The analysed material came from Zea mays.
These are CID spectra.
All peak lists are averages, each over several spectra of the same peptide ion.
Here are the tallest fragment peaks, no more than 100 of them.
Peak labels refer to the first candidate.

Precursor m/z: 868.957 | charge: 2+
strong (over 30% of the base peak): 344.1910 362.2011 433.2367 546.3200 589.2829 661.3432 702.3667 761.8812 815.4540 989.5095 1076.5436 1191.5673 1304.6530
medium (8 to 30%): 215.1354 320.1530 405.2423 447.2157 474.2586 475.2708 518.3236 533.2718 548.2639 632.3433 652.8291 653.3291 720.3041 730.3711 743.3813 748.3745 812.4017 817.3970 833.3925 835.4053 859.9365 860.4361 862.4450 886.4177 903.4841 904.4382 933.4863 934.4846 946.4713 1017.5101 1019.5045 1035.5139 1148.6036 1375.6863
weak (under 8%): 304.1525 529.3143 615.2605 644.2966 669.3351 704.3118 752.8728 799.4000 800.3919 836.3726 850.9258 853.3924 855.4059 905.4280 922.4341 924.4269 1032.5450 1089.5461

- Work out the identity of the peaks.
  304.1525 → y2
474.2586 → y4
589.2829 → y5
702.3667 → y6
815.4540 → y7
989.5095 → y9
1076.5436 → y10
1191.5673 → y11
1304.6530 → y12
652.8291 → y12 2+
1375.6863 → y13
761.8812 → y14 2+
812.4017 → y15 2+
215.1354 → b2
362.2011 → b3
433.2367 → b4
546.3200 → b5
661.3432 → b6
748.3745 → b7
835.4053 → b8
922.4341 → b9
1035.5139 → b10
1148.6036 → b11
752.8728 → y14-H2O 2+
344.1910 → b3-H2O
730.3711 → b7-H2O
817.3970 → b8-H2O
1017.5101 → b10-H2O
405.2423 → a4
518.3236 → a5
859.9365 → prec-H2O 2+
860.4361 → prec-NH3 2+
320.1530 → TFA internal
447.2157 → FAID internal
653.3291 → y12 2+ isotope

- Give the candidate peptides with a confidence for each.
  1) ITFAIDSSSLLDGLER: 0.99

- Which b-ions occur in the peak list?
  b2, b3, b4, b5, b6, b7, b8, b9, b10 and b11.